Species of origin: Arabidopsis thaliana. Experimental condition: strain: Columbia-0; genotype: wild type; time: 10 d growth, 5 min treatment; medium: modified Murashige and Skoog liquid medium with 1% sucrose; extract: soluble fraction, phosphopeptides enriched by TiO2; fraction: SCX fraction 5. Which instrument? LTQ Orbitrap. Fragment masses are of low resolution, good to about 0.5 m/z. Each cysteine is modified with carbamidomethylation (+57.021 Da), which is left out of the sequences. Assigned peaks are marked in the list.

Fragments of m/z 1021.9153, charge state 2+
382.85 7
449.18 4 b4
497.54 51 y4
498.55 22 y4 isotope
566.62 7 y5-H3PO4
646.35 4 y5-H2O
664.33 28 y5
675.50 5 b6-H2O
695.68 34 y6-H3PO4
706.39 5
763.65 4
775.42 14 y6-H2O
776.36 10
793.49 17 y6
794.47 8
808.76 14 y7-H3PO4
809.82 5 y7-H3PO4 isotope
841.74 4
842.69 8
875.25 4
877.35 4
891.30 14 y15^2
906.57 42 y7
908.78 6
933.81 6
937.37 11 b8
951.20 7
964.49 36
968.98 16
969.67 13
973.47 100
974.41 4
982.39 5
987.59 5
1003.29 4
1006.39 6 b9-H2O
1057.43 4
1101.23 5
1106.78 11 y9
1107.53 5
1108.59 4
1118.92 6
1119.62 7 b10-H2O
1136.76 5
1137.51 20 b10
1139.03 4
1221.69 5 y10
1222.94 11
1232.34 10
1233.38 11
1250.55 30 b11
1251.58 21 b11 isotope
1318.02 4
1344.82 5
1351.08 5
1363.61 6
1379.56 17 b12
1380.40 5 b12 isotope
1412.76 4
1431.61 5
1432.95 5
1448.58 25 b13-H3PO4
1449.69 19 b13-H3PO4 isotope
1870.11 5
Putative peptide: FDGEDEEDSLIES(+79.97)PPQR
Estimated probability: 99%
Modifications: phosphorylation on S13 | Bonds covered: 8 of 16 | Neutral mass: 2041.816 Da | Residues the ladder does not order: F1-D2, G3-E4, D5-E7, S9-L10, P14-R17